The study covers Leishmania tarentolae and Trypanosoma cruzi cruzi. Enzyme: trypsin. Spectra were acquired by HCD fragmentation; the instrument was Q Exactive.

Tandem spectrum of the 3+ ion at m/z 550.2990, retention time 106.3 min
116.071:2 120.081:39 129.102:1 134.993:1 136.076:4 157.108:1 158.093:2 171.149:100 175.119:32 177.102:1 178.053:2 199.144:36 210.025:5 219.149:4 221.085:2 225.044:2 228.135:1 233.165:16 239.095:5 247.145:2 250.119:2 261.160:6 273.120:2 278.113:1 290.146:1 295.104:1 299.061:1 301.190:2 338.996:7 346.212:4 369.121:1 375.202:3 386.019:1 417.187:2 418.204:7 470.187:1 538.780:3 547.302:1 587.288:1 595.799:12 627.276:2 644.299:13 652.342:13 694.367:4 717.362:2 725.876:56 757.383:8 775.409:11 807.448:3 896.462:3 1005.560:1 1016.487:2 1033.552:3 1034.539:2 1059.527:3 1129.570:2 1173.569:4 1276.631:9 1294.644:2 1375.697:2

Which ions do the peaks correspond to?
y1 +R	175.12
y2 +D	290.15
y3 +Q	418.20
y5 +PE	644.30
y6 +L	757.38
y8++ +YR	538.78
y9++ +N	595.80
y10++ +L	652.34
y11++ +F	725.88
y12++ +V	775.41
b2 +VV	199.14
b3 +F	346.21
y1-H2O	157.11
y1-NH3	158.09
y2-NH3	273.12
y5-NH3	627.28
y7-NH3	896.46
y8-NH3	1059.53
y9-NH3	1173.57
y9-NH3++	587.29
y11-NH3++	717.36
a2	171.15
int VF-CO	219.15
int LN	228.14
int FL-CO	233.17
int VF	247.15
int NY-CO	250.12
int FL	261.16
int NY	278.11
int FLN	375.20
int PEQD	470.19
int LNYR	547.30
Imm-F	120.08
Imm-Y	136.08

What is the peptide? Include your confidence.
1) VVFLNYRLPEQDR, secure

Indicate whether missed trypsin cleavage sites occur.
Yes; the enzyme missed 1, after R7.